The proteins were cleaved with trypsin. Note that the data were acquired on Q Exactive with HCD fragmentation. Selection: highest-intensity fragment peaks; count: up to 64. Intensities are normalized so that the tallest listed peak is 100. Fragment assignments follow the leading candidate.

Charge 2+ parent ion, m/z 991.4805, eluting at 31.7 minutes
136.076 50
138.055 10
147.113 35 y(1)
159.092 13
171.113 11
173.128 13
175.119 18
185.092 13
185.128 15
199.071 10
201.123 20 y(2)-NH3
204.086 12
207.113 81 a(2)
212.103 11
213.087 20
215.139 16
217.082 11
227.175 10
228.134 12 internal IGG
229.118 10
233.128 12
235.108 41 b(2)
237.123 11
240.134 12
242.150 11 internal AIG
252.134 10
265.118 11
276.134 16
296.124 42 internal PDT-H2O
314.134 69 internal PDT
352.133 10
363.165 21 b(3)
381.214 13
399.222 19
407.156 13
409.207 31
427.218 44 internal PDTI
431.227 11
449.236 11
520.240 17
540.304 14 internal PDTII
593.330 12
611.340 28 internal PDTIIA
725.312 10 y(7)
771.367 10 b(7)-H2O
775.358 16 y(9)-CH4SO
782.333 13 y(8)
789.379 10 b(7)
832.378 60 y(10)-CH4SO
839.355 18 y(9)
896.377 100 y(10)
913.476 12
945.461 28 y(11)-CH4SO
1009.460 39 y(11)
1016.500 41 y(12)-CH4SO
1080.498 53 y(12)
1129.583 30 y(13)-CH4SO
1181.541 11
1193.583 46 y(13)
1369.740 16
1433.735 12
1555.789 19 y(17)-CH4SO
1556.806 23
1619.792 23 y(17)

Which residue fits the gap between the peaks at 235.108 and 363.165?
They sit 128.057 apart, and that matches glutamine (Q) (residue mass 128.059).

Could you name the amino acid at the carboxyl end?
Lysine, written K.

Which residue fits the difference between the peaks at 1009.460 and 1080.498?
They sit 71.038 apart, and that matches alanine (A) (residue mass 71.037).

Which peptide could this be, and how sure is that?
SFQPDTIIAIGGGSSM[+15.9949]DAAK (99%)

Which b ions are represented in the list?
b2, b3 and b7.

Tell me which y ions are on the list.
y1, y7, y8, y9, y10, y11, y12, y13 and y17.